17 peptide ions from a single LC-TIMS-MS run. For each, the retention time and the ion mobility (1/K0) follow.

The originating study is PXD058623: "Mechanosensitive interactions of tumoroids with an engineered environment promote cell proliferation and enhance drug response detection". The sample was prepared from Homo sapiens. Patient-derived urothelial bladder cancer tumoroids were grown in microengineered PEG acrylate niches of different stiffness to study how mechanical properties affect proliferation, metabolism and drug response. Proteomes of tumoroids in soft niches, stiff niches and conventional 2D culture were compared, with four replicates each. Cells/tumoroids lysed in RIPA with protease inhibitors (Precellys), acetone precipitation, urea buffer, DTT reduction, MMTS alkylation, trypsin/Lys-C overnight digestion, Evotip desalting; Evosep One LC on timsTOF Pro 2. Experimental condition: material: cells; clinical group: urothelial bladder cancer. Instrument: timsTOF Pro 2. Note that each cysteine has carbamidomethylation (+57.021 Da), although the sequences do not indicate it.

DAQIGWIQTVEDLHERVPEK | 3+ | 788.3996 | 34.7 min | 0.969
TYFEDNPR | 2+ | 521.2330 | 13.6 min | 0.840
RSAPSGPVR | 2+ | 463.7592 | 5.6 min | 0.768
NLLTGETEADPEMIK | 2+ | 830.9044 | 28.6 min | 1.045
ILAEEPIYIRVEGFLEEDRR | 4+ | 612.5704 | 39.1 min | 0.838
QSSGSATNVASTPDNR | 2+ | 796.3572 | 7.8 min | 1.009
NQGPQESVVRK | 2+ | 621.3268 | 6.9 min | 0.909
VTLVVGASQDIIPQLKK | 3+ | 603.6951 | 32.6 min | 0.880
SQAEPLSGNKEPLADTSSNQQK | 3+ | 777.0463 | 13.2 min | 0.884
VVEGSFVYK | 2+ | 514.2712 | 18.7 min | 0.827
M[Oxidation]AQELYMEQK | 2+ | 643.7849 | 15.1 min | 0.892
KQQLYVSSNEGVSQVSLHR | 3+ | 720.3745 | 17.2 min | 0.941
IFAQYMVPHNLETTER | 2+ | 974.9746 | 29.0 min | 1.154
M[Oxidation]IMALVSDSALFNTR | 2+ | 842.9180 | 37.5 min | 1.070
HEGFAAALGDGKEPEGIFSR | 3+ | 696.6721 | 28.0 min | 0.931
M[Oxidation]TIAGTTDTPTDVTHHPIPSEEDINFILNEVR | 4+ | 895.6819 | 38.2 min | 1.085
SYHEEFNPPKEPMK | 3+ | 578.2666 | 14.4 min | 0.830